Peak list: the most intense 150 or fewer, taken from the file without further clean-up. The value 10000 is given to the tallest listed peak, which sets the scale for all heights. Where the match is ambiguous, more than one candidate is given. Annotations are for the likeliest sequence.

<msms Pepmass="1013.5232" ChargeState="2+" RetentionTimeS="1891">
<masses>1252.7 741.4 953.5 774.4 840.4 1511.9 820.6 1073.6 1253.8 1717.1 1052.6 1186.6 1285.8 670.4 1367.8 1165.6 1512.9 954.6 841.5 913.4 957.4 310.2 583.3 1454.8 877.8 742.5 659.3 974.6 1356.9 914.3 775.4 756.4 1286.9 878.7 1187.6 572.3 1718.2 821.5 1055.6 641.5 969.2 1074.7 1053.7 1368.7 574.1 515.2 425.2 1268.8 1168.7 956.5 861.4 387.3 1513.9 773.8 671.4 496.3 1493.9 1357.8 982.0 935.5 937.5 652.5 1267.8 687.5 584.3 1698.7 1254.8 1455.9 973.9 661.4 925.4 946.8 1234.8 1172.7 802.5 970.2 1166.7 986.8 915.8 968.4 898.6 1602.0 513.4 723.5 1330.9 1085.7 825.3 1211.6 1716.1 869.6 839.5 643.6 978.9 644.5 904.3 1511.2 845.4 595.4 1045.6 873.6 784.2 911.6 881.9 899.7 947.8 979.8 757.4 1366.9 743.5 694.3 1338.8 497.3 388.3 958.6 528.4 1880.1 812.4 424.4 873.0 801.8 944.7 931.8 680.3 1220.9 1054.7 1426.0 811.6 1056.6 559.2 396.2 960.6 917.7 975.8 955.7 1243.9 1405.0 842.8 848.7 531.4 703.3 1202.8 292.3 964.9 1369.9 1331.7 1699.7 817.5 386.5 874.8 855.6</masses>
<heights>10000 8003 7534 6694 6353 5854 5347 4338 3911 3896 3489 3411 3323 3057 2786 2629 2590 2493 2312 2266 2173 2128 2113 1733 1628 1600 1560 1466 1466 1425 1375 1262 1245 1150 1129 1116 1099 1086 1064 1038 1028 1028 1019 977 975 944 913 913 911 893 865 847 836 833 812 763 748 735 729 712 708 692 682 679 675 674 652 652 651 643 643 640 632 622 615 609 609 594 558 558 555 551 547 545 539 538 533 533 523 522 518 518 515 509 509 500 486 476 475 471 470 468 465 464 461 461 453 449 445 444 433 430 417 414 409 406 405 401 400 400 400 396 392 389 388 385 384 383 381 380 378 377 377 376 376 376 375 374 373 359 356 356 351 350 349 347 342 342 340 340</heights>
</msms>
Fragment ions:
310.2	y2
425.2	y3
496.3	y4
583.3	y5
670.4	y6
741.4	y7
840.4	y8
953.5	y9
1052.6	y10
1165.6	y11
1252.7	y12
1367.8	y13
1454.8	y14
1511.9	y15
820.6	y16^2
913.4	y18^2
387.3	b4
515.2	b5
572.3	b6
659.3	b7
774.4	b8
861.4	b9
974.6	b10
1073.6	b11
1186.6	b12
1285.8	b13
1356.9	b14
1602.0	b17
1717.1	b18
1880.1	b19
292.3	y2-H2O
723.5	y7-H2O
935.5	y9-H2O
1234.8	y12-H2O
641.5	b7-H2O
756.4	b8-H2O
956.5	b10-H2O
1055.6	b11-H2O
1168.7	b12-H2O
1267.8	b13-H2O
1338.8	b14-H2O
584.3	y5 isotope
671.4	y6 isotope
742.5	y7 isotope
775.4	b8 isotope
841.5	y8 isotope
954.6	y9 isotope
1053.7	y10 isotope
1074.7	b11 isotope
1166.7	y11 isotope
1187.6	b12 isotope
1253.8	y12 isotope
1286.9	b13 isotope
1357.8	b14 isotope
1368.7	y13 isotope
1455.9	y14 isotope
1718.2	b18 isotope
Assignment: ISADKGSN[Deamidated]SLVIVASSADYK, 99%
Modified residues: deamidation on N8; Chemical formula: C87H144N22O33; Intensity explained: 70%; Bond coverage: 17 of 19; Source protein: General secretion pathway protein D (gspD, Q1D9E0); Location: 399-418

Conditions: Cell envelopes isolated by mechanical breakage and differential centrifugation, Triton X-100 autolysis, ultracentrifugation, CsCl and sucrose gradients; nozzle-enriched fractions or SDS-PAGE bands trypsin-digested; label-free LC-MS/MS on Orbitrap Elite. Sample details: organism: Myxococcus xanthus; strain: DK1622; material: cell envelope. Digested with trypsin. Spectra from LTQ Orbitrap Elite, fragmentation method CID. MS2 resolution: low (0.5 m/z tolerance).